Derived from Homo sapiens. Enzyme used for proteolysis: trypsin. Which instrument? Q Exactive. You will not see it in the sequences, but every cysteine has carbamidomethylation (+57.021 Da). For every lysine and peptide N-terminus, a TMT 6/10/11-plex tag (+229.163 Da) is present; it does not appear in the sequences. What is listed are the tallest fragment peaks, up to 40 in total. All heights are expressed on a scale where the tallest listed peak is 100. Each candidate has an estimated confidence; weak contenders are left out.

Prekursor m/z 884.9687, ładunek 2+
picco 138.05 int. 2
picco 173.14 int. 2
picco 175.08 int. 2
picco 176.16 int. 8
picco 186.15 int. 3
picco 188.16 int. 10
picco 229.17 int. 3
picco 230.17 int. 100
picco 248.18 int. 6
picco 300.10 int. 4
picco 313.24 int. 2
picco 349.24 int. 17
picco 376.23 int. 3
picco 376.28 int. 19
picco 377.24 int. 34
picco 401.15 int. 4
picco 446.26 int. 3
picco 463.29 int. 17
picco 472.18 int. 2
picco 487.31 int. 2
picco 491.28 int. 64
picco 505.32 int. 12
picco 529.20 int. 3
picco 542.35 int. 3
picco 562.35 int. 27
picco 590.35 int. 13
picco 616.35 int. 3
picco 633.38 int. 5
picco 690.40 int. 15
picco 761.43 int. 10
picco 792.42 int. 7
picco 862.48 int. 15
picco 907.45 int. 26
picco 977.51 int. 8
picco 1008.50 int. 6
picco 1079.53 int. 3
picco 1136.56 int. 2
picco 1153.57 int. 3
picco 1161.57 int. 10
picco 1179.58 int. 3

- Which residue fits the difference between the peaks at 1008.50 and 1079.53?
  The gap equals 71.03 and corresponds to alanine (A), which has a residue mass of 71.04.

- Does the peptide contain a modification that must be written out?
  Yes, list oxidation on W4.

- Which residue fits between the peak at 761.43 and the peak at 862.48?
  Gap: 101.05 | Match: threonine (T) | Residue mass: 101.05

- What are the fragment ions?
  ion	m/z
y(1) +K	376.28
y(2) +E	505.32
y(3) +Q	633.38
y(4) +G	690.40
y(5) +A	761.43
y(6) +T	862.48
y(7) +D	977.51
y(8) +W[+15.9949]	1179.58
b(1) +F	377.24
b(2) +N	491.28
b(3) +V	590.35
b(4) +W[+15.9949]	792.42
b(5) +D	907.45
b(6) +T	1008.50
b(7) +A	1079.53
b(8) +G	1136.56
y(2)-H2O	487.31
y(3)-NH3	616.35
y(8)-H2O	1161.57
a(1)	349.24
a(2)	463.29
a(3)	562.35
tag ion	230.17

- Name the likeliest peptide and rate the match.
  1) FNVW[+15.9949]DTAGQEK, 90%

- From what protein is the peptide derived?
  GTP-binding nuclear protein Ran (RAN, P62826), residues 61 to 71.

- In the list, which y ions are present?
  y1, y2, y3, y4, y5, y6, y7 and y8.

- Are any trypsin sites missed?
  Zero missed sites.

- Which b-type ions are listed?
  b1, b2, b3, b4, b5, b6, b7 and b8.